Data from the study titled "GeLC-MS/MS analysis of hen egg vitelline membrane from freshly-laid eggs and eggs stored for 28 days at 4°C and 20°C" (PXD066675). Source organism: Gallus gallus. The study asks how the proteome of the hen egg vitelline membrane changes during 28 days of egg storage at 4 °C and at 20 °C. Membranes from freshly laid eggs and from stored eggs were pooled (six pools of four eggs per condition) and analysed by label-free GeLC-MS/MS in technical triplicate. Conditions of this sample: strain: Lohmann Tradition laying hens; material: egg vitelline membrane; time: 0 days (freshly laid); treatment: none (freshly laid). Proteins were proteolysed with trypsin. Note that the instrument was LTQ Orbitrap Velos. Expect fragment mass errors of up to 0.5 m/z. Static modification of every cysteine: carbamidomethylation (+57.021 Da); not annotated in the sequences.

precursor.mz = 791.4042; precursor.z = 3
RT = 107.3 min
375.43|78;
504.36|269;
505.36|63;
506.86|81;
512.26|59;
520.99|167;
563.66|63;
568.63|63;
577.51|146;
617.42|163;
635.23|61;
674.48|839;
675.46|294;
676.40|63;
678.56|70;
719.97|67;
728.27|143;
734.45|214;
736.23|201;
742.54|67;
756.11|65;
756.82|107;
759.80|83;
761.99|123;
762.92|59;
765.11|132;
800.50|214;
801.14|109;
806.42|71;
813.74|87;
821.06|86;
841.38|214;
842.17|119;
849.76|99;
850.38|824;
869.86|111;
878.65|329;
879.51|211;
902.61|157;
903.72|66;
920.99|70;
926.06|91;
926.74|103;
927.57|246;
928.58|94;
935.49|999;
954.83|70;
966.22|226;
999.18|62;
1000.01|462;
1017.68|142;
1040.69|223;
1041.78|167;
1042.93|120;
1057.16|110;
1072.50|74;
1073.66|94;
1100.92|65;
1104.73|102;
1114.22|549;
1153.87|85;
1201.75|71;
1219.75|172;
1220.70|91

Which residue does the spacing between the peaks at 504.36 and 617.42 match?
The difference is 113.06, which corresponds to leucine or isoleucine (L/I), residue mass 113.08.

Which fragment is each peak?
y3 (375.43); y4 (504.36); y5 (617.42); y6 (674.48); y8 (902.61); y9 (1017.68); y10 (1104.73); y11 (1219.75); b7 (742.54); b9 (927.57); b10 (1040.69); b10++ (520.99); b11 (1153.87); b11++ (577.51); b12++ (635.23); b13++ (678.56); b14++ (736.23); b15++ (800.50); b16++ (850.38); b17++ (878.65); b20++ (1057.16); y11-H2O (1201.75); b18-H2O++ (926.06); y4 iso1 (505.36); y6 iso1 (675.46); y8 iso1 (903.72); b9 iso1 (928.58); b10 iso1 (1041.78); y11 iso1 (1220.70)

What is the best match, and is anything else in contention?
SFVASHIANILDSDEVGIEDLK (confidence 99%)

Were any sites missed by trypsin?
Missed cleavages: none.